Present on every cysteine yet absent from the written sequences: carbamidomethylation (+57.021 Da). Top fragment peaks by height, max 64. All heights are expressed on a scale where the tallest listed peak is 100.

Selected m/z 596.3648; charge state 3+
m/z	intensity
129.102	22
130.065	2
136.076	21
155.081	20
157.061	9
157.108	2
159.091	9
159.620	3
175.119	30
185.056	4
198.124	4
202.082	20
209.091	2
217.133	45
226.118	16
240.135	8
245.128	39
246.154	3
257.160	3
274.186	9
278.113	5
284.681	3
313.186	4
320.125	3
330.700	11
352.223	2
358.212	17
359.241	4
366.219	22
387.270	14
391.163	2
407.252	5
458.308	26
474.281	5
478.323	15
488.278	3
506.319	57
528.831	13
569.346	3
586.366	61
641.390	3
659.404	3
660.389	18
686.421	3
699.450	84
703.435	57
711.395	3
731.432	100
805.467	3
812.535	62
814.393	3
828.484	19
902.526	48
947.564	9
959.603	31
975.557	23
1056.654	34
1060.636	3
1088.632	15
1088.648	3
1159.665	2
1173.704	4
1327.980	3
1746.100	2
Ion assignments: {"b7": 731.432, "y6": 699.450, "y7": 812.535, "y5": 586.366, "a7": 703.435, "b4": 506.319, "int. PF-28": 217.133, "int. PF": 245.128, "y9": 1056.654, "y8": 959.603, "y1": 175.119, "y4": 458.308, "b9": 975.557, "b7^2": 366.219, "int. PG": 155.081, "b8": 828.484, "b6": 660.389, "int. PFL": 358.212, "int. PGA": 226.118, "a4": 478.323, "b10": 1088.632, "y3": 387.270, "y9^2": 528.831, "b6^2": 330.700, "y2": 274.186, "b3": 407.252, "int. LQA": 313.186, "y2-17": 257.160, "y5-17": 569.346, "a10": 1060.636, "b9^2": 488.278, "y12^2": 641.390, "y1-18": 157.108}
Ranked matches:
* RHLVPGAPFLLQALVR | 0.99
Formula: C84H139N25O18 | Matched intensity: 80% | Backbone bonds with an ion: 12 of 15 | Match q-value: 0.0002 | Neutral mass: 1786.073 Da | Order not fixed by the main ion series: R1-L3, P5-G6

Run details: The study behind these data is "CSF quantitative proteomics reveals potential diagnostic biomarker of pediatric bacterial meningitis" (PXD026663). The origin of the sample is Homo sapiens. Protease used: trypsin. For these measurements the instrument was Q Exactive. Multiply charged fragments may be listed at their singly charged m/z, since the data were charge-deconvoluted.